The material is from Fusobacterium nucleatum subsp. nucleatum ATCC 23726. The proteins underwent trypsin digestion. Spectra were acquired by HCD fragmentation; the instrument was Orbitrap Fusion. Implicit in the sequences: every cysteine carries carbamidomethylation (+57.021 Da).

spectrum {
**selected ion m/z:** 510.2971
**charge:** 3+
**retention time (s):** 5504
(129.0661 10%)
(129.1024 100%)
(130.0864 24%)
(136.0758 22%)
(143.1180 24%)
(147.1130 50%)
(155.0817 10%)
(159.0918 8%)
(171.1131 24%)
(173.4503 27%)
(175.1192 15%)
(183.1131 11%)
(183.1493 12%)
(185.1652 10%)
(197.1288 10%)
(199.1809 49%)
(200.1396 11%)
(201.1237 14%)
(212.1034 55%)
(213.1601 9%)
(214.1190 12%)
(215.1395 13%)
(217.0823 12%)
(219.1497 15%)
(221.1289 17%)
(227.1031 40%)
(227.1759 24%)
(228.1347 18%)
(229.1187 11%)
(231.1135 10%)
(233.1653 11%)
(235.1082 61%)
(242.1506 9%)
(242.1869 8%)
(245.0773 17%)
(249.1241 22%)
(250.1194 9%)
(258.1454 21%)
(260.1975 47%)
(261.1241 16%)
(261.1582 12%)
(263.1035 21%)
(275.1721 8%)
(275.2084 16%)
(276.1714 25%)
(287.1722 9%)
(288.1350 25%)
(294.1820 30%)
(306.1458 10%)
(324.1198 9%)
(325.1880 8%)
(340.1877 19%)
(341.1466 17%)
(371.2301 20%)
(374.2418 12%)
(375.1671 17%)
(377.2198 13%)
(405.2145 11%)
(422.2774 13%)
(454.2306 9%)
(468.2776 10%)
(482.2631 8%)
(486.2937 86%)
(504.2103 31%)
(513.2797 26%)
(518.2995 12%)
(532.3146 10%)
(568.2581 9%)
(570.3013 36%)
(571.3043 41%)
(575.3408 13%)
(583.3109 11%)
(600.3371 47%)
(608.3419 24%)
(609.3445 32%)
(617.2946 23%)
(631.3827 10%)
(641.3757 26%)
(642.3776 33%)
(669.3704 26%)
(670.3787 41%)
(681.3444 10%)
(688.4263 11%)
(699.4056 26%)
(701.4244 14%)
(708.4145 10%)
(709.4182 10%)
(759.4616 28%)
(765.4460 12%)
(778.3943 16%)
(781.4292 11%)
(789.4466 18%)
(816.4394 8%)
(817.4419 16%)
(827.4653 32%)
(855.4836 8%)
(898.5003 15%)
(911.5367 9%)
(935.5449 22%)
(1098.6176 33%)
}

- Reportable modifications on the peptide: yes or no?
  No, none.

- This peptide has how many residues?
  It has 15 residues.

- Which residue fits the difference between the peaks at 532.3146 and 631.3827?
  Spacing 99.0681 -> valine (V), residue mass 99.0684.

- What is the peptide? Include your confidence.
  IIFTGVAGAVNPEIK
ID confidence: 99%

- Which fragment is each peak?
  129.1024 (y1-H2O), 130.0864 (y1-NH3), 147.1130 (y1), 199.1809 (a2), 227.1759 (b2), 228.1347 (internal GVA), 242.1869 (y2-H2O), 258.1454 (internal TGV), 260.1975 (y2), 288.1350 (internal FTG-H2O), 306.1458 (internal FTG), 340.1877 (internal PEI), 341.1466 (internal NPE), 371.2301 (y3-H2O), 374.2418 (b3), 405.2145 (internal FTGV), 454.2306 (internal NPEI), 486.2937 (y4), 532.3146 (b5), 583.3109 (y5-NH3), 600.3371 (y5), 631.3827 (b6), 699.4056 (y6), 827.4653 (y8), 898.5003 (y9), 911.5367 (b10-H2O)

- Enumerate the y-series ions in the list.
  y1, y2, y4, y5, y6, y8 and y9.

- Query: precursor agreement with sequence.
  The theoretical value, m/z 510.2960, yields a relative error of +2.2 ppm.

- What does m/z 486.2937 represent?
  The peak at m/z 486.2937 is y4: the last 4 residues (PEIK), charge 1+.